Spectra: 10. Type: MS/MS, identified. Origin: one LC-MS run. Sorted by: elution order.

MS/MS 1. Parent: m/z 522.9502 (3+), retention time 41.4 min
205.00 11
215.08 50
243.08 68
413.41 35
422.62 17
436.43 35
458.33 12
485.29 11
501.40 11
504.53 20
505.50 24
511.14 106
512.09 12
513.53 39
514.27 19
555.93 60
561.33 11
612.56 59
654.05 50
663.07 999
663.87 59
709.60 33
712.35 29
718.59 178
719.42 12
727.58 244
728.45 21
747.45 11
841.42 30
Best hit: IETISYISQGEAKK
Reliability: 90%
Could also be: nothing close
Peak annotations: y7 = 747.45, y10(2+) +SYI = 555.93, y11(2+) +I = 612.56, y12(2+) +T = 663.07, y13(2+) +E = 727.58, b2 +IE = 243.08, y12-H2O(2+) = 654.05, y13-H2O(2+) = 718.59, a2 = 215.08

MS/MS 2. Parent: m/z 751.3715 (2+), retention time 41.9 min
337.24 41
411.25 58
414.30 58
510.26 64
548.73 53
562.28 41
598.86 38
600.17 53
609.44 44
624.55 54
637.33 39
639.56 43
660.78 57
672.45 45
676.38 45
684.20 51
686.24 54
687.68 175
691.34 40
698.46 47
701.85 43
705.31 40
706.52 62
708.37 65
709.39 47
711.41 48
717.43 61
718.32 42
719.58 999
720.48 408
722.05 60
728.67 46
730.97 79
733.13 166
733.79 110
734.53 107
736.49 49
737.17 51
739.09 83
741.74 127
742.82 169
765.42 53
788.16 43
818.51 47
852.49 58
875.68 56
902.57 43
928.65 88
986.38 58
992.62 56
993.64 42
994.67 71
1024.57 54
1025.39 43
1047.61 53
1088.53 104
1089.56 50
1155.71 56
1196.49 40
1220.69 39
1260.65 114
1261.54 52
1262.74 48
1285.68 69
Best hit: KIGDGGM(+15.99)AFVYEAK
Reliability: 90%
Could also be: nothing close
Peak annotations: y5 = 609.44, y10 = 1088.53, y12 +GD = 1260.65, y13(2+) +I = 687.68, b4 = 414.30, b10 = 992.62, b11 +Y = 1155.71, b10 13C = 993.64, y10 13C = 1089.56, y12 13C = 1261.54

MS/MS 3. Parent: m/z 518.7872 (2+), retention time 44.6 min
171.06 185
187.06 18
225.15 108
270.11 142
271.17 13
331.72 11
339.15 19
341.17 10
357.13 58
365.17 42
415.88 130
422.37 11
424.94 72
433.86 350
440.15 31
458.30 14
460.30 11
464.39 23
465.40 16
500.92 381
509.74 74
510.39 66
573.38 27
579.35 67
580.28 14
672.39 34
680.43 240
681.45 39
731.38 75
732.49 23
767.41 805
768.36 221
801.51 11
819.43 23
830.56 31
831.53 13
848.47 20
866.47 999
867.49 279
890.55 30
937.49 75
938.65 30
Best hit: VAVSTDVFAK
Reliability: 99%
Could also be: nothing close
Peak annotations: y3 +FAK = 365.17, y4 +V = 464.39, y5 +D = 579.35, y6 +T = 680.43, y7 +S = 767.41, y8 +V = 866.47, y8(2+) = 433.86, y9 +A = 937.49, b2 +VA = 171.06, b3 +V = 270.11, b4 +S = 357.13, b5 +T = 458.30, b6 +D = 573.38, b7 +V = 672.39, b8 +F = 819.43, b9 +A = 890.55, b5-H2O = 440.15, precursor-H2O(2+) = 509.74, y5 13C = 580.28, y6 13C = 681.45, y7 13C = 768.36, y8 13C = 867.49, y9 13C = 938.65

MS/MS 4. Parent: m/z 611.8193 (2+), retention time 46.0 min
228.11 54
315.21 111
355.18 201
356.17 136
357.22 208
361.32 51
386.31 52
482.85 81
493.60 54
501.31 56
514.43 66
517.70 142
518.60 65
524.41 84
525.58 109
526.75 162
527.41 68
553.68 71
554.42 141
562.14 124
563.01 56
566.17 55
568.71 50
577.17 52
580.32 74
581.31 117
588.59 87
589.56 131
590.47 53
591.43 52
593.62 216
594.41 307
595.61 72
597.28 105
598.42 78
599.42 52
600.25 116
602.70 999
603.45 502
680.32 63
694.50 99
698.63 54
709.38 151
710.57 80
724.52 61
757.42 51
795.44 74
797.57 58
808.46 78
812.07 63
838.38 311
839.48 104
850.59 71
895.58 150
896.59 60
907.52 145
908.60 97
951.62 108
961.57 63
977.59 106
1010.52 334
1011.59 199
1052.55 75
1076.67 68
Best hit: VLDSNGLYDVK
Reliability: 99%
Could also be: nothing close
Peak annotations: y3 +DVK = 361.32, y4 +Y = 524.41, y6 +GL = 694.50, y7 +N = 808.46, y8 +S = 895.58, y9 +D = 1010.52, b9 = 977.59, b10 +V = 1076.67, a5 = 501.31, precursor-H2O(2+) = 602.70, y8 13C = 896.59, y9 13C = 1011.59

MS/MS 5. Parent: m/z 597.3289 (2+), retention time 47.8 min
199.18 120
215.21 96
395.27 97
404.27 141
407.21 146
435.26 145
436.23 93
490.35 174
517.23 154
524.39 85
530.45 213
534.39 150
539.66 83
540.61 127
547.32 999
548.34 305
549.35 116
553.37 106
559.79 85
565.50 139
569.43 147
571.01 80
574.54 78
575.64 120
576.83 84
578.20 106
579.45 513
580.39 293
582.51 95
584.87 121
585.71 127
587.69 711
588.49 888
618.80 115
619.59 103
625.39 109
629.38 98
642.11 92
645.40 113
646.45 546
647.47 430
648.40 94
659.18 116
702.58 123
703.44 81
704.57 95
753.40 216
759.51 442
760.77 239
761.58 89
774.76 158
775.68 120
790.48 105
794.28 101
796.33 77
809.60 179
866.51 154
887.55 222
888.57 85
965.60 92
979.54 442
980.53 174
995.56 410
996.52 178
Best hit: ITGYLVGTVDR
Reliability: 99%
Could also be: nothing close
Peak annotations: y4 = 490.35, y5 +G = 547.32, y6 +V = 646.45, y7 +L = 759.51, y9 +GY = 979.54, b2 +IT = 215.21, b4 +GY = 435.26, b7 +LVG = 704.57, a4 = 407.21, y6-NH3 or b6-H2O = 629.38, precursor-H2O(2+) = 588.49, y9 13C = 980.53

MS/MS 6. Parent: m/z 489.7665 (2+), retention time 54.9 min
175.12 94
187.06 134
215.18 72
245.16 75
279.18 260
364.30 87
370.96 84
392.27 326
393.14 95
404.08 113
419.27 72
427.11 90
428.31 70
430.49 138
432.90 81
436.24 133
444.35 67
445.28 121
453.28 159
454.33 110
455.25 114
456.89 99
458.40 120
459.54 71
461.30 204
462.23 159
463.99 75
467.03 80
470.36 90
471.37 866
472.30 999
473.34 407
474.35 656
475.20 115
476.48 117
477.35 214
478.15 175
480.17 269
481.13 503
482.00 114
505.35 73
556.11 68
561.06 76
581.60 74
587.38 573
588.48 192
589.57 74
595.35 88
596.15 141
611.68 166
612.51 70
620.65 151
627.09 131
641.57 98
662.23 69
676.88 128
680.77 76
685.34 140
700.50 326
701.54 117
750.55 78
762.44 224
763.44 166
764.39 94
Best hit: YDIIGEIR
Reliability: 90%
Could also be: nothing close
Peak annotations: y1 +R = 175.12, y4 +GEI = 474.35, y5 +I = 587.38, y6 +I = 700.50, b2 +YD = 279.18, b3 +I = 392.27, b4 +I = 505.35, a3 = 364.30, precursor-H2O(2+) = 481.13, b3 13C = 393.14, y4 13C = 475.20, y5 13C = 588.48, y6 13C = 701.54

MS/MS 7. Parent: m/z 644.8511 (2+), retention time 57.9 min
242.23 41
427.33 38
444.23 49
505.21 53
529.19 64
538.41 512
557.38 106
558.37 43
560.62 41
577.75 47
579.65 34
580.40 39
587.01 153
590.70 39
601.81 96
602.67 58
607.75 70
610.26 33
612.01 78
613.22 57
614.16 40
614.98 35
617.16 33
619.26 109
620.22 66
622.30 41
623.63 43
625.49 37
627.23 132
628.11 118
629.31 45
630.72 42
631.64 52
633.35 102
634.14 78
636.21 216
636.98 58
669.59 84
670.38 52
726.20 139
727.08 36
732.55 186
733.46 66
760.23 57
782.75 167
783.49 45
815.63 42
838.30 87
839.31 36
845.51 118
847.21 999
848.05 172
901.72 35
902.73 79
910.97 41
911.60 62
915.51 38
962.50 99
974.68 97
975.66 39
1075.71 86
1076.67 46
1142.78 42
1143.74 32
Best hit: SNIEIINMNIK
Reliability: 99%
Could also be: nothing close
Peak annotations: y4 = 505.21, y5 +N = 619.26, y6 +I = 732.55, y7 +I = 845.51, y8 +E = 974.68, y10(2+) +NI = 601.81, b4 = 444.23, b5 +I = 557.38, b8 +INM = 915.51, b10 +NI = 1142.78, y2-H2O = 242.23, b4-NH3 = 427.33, precursor-H2O(2+) = 636.21, b5 13C = 558.37, y6 13C = 733.46, y8 13C = 975.66, b10 13C = 1143.74

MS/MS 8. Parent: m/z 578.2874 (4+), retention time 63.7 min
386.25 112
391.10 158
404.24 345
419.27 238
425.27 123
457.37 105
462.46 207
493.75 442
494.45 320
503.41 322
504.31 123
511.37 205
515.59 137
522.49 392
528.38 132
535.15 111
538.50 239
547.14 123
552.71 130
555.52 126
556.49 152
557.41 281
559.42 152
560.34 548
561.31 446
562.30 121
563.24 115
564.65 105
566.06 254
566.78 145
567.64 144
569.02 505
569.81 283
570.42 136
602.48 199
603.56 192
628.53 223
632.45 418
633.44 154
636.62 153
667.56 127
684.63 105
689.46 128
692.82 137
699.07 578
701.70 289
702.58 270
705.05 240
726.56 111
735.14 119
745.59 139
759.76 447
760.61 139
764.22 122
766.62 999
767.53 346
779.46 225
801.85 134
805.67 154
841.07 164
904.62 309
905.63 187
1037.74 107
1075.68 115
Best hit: VVAYDYHLNPTEEFEVGTVK
Reliability: 90%
Could also be: nothing close
Peak annotations: y4 = 404.24, y5 +V = 503.41, y6 +E = 632.45, y7 +F = 779.46, y9 +EE = 1037.74, b9 = 1075.68, b9(2+) = 538.50, b13(2+) = 766.62, b15(2+) +FE = 904.62, y4-H2O = 386.25, y5 13C = 504.31, y6 13C = 633.44

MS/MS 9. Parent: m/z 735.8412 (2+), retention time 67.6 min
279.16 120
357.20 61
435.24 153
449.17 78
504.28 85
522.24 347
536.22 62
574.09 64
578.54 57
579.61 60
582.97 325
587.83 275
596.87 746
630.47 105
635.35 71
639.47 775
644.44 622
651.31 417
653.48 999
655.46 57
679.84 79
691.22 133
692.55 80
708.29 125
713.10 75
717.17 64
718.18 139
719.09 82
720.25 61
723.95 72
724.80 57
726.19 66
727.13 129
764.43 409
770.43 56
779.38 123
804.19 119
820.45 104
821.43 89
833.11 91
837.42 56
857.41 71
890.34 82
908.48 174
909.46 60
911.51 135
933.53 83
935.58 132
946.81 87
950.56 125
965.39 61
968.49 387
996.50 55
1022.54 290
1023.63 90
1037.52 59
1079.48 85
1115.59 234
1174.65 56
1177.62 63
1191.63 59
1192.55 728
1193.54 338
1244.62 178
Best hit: FGDESDKEGGGLLF
Reliability: 99%
Could also be: nothing close
Peak annotations: y2 +LF = 279.16, y7 = 692.55, y8 +K = 820.45, y9 +D = 935.58, y10 +S = 1022.54, b4 = 449.17, b5 +S = 536.22, b6 +D = 651.31, b7 +K = 779.38, b8 +E = 908.48, b9 +G = 965.39, b11 +GG = 1079.48, b12 +L = 1192.55, b12(2+) = 596.87, b8-H2O = 890.34, b12-H2O = 1174.65, b13(2+) or y13-H2O(2+) = 653.48, precursor-H2O(2+) = 727.13, b8 13C = 909.46, y10 13C = 1023.63, b12 13C = 1193.54

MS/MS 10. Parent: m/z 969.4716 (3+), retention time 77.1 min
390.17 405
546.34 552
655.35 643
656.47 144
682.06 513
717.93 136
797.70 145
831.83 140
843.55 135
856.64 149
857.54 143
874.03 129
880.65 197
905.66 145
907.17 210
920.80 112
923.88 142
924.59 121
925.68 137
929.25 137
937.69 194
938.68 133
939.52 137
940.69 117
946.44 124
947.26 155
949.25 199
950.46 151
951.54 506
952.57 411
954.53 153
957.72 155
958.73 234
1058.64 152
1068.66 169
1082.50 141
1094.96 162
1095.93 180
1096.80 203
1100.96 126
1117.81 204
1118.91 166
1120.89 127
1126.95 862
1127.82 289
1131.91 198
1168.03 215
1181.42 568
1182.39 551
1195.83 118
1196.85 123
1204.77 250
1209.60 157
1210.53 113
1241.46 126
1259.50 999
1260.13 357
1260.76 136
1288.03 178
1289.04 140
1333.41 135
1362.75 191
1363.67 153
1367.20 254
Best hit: AVAGEAGVPFFSISGSDFVEM(+15.99)FVGVGASR
Reliability: 90%
Could also be: nothing close
Peak annotations: y4 = 390.17, y6 +GV = 546.34, y9 +M(+15.99)FV = 939.52, y10 +E = 1068.66, y21(2+) = 1126.95, y23(2+) +GV = 1204.77, y26(2+) +GEA = 1333.41, b8 = 655.35, b22(2+) = 1131.91, b23(2+) +V = 1181.42, b24(2+) +G = 1209.60, b25(2+) +V = 1259.50, b8 13C = 656.47

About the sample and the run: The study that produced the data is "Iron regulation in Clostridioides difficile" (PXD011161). The sample material stems from Clostridioides difficile 050-P50-2011. Conditions of this sample: material: cells (cytoplasmic proteome); genotype: wild type; treatment: low iron; dose: 0.2 µM iron; time: exponential growth phase; medium: Clostridium difficile minimal medium (CDMM). Protein cleavage by trypsin. Setup: LTQ Orbitrap Elite, CID. The fragment scans are low resolution (about ±0.5 m/z).